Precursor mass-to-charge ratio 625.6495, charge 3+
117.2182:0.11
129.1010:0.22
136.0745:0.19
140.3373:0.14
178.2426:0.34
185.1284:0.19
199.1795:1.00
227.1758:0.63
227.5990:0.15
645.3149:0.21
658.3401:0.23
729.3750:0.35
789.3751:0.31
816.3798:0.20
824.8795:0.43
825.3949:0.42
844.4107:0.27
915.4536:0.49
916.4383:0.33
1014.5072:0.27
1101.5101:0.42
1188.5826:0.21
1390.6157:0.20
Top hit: LLASSNTSSVADAGHAFAR
Match confidence: 0.99
Modifications: none | Error: -0.8 ppm | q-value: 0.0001
Peak labels:
| m/z | ion |
|---|---|
| 185.13 | int LA |
| 199.18 | a2 |
| 227.18 | b2 |
| 645.31 | y13++ |
| 658.34 | y6 |
| 729.38 | y7 |
| 789.38 | y16++ |
| 816.38 | y17-NH3++ |
| 824.88 | y17++ |
| 844.41 | y8 |
| 915.45 | y9 |
| 1014.51 | y10 |
| 1188.58 | y12 |

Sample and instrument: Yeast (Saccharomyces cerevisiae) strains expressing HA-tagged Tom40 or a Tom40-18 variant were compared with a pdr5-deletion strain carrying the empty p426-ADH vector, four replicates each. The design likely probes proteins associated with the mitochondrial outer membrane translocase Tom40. Experimental condition: organism: Saccharomyces cerevisiae. The sample was digested using trypsin. The fragments were produced by HCD.